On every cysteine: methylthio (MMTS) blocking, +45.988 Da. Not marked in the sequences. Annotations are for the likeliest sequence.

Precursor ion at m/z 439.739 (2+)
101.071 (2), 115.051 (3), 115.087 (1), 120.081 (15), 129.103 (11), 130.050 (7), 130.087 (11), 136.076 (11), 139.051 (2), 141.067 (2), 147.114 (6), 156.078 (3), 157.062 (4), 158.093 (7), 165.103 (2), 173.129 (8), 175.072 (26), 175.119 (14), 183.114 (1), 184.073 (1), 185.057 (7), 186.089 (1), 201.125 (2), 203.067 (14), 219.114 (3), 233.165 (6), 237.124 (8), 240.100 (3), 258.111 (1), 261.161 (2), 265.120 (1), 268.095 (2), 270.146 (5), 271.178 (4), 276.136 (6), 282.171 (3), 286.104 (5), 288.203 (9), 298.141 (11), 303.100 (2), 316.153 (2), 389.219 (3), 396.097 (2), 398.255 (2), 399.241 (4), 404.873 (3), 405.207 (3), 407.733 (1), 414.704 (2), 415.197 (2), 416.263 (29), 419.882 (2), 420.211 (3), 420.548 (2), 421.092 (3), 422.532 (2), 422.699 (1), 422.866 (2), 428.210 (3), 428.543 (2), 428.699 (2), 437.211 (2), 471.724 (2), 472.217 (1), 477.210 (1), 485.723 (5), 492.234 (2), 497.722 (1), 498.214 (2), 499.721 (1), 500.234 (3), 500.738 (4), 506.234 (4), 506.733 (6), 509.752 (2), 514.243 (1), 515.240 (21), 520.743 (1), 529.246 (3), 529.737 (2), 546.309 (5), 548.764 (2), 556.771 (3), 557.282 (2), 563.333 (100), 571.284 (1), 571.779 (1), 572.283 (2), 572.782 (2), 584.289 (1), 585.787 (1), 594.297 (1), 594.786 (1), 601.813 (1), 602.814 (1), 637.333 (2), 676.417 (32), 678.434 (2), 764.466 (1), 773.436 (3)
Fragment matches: 101.071: imm. Q; 120.081: imm. F; 158.093: y1-NH3+; 173.129: SL-CO internal; 175.072: a2+; 175.119: y1+; 183.114: SL-H2O internal; 185.057: b2-H2O+; 201.125: SL internal; 203.067: b2+; 233.165: LF-CO internal; 261.161: LF internal; 271.178: y2-NH3+; 276.136: FQ internal; 282.171: y4++; 288.203: y2+; 298.141: b3-H2O+; 316.153: b3+; 389.219: LFQ internal; 398.255: y3-H2O+; 399.241: y3-NH3+; 416.263: y3+; 546.309: y4-NH3+; 563.333: y4+; 676.417: y5+
Leading candidate: DSLFQIR
Match probability: 99%
Other possibilities: n/a
Formula: C39H63N11O12 | Share of listed intensity explained: 59% | Bonds covered: 5 of 6 | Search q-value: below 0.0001 | Taxon: Saccharomyces cerevisiae | Residues the ladder does not order: D1-S2

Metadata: Sample: Saccharomyces cerevisiae. Recorded for this sample: material: mitochondria; method: Orbitrap Exploris 480, DDA positive mode. Digestion: trypsin.